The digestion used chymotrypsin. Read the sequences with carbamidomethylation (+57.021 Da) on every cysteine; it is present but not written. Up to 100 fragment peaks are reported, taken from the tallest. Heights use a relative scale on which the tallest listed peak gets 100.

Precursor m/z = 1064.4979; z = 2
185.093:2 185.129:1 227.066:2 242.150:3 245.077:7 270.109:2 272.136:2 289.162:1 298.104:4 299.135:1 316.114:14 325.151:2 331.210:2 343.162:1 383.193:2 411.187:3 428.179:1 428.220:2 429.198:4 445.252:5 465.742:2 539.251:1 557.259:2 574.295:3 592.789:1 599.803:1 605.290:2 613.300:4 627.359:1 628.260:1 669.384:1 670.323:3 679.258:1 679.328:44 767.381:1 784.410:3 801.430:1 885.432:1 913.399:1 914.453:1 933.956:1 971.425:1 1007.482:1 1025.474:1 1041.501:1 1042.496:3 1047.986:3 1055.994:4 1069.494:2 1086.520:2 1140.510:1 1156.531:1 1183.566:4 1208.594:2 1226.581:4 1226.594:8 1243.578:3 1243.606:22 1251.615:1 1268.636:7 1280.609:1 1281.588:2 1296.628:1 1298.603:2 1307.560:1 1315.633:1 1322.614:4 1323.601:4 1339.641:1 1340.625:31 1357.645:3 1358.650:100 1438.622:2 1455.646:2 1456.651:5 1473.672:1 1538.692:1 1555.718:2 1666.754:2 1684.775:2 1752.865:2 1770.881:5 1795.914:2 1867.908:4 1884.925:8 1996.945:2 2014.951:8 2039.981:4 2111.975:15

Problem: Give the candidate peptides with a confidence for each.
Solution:
- EDALQVDPSNEEAREGVRN - 0.99

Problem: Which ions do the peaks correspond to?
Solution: 289.16: y2; 445.25: y4; 574.30: y5; 801.43: y7; 1357.65: y12; 679.33: y12^2; 245.08: b2; 316.11: b3; 429.20: b4; 557.26: b5; 272.14: y2-NH3; 784.41: y7-NH3; 1041.50: y9-H2O; 1042.50: y9-NH3; 1156.53: y10-NH3; 1243.58: y11-NH3; 1339.64: y12-H2O; 1340.63: y12-NH3; 670.32: y12-H2O^2; 1455.65: y13-NH3; 933.96: y17-NH3^2; 227.07: b2-H2O; 298.10: b3-H2O; 411.19: b4-H2O; 539.25: b5-H2O; 1055.99: p-NH3^2; 299.14: internal-PSN; 343.16: internal-QVD; 428.18: internal-PSNE; 628.26: internal-PSNEEA

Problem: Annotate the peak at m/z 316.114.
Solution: For m/z 316.114, the assignment is b3: the first 3 residues (EDA), charge 1+.